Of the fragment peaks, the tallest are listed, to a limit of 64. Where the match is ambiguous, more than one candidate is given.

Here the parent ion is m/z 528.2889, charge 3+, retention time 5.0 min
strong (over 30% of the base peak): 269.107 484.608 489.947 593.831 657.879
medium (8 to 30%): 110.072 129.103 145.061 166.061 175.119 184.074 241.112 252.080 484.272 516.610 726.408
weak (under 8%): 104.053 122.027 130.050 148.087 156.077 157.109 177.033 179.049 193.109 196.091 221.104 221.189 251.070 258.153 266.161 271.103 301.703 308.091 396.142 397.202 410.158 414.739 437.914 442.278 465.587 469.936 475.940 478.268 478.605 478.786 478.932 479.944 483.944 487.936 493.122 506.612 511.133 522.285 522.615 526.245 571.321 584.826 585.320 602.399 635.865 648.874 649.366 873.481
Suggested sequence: MHKETKTREPVAR (prob. 0.99)
PTMs: none; Calculated mass: 1581.8409 Da; Error: +2.5 ppm; Backbone bonds with an ion: 9 of 12; Species: Mus musculus; Measured neutral mass: 1581.845 Da
Ions assigned: immonium M (104.053), immonium H (110.072), y1-H2O (157.109), y1 (175.119), a2 (241.112), internal HK (266.161), b2 (269.107), b3 (397.202), y7^2+ (414.739), y4 (442.278), y8^2+ (478.786), y12^3+ (484.608), parent-H2O^3+ (522.285), parent-NH3^3+ (522.615), b4 (526.245), y5 (571.321), y10-H2O^2+ (584.826), y10-NH3^2+ (585.320), y10^2+ (593.831), y11-H2O^2+ (648.874), y11-NH3^2+ (649.366), y11^2+ (657.879), y12^2+ (726.408)

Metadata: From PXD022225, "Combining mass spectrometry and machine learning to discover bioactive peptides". Source organism: Mus musculus. Experimental condition: material: liver; strain: C57BL/KS; genotype: Lepr db/+; health: lean control; time: age 15 weeks. Data were acquired on peptides that had not been treated with a protease. Fragmentation method: HCD.